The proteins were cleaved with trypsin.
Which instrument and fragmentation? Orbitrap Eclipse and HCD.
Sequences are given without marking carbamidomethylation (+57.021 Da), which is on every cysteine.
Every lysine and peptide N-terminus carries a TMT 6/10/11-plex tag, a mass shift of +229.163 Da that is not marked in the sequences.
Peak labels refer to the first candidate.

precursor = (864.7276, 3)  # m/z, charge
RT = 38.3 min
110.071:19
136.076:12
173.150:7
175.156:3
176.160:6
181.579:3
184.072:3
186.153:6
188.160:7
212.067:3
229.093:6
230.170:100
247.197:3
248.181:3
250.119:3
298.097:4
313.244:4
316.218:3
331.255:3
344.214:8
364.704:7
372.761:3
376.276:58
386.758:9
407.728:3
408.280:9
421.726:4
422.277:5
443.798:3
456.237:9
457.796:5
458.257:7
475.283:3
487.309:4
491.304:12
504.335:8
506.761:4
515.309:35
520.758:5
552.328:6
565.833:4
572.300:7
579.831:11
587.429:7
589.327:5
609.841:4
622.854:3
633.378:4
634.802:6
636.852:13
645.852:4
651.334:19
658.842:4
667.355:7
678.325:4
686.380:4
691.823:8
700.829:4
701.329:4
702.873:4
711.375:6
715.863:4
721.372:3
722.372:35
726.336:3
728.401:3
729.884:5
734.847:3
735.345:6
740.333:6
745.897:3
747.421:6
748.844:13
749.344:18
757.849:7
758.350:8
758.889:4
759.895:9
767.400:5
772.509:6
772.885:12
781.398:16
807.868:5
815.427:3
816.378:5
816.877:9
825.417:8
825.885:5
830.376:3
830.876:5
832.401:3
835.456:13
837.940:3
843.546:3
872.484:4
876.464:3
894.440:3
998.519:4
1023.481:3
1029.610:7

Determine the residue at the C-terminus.
Lysine, K.

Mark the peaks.
* 376.276 = y1
* 491.304 = y2
* 651.334 = y3
* 722.372 = y4
* 835.456 = y5
* 998.519 = y6
* 344.214 = b1
* 458.257 = b2
* 572.300 = b3
* 728.401 = b4
* 364.704 = b4^2
* 421.726 = b5^2
* 711.375 = b4-NH3
* 825.417 = b5-NH3
* 456.237 = b6-H3PO4^2
* 520.758 = b7-H3PO4^2
* 634.802 = b10-H3PO4^2
* 691.823 = b11-H3PO4^2
* 748.844 = b12-H3PO4^2
* 830.376 = b13-H3PO4^2
* 316.218 = a1
* 229.093 = int(GGN)
* 136.076 = Imm-Y
* 230.170 = tag ion
* 749.344 = b12-H3PO4^2 M+1
* 830.876 = b13-H3PO4^2 M+1

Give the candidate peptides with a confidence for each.
NNNRNS(+79.97)EGGNNNYIACDK
Assignment confidence: confident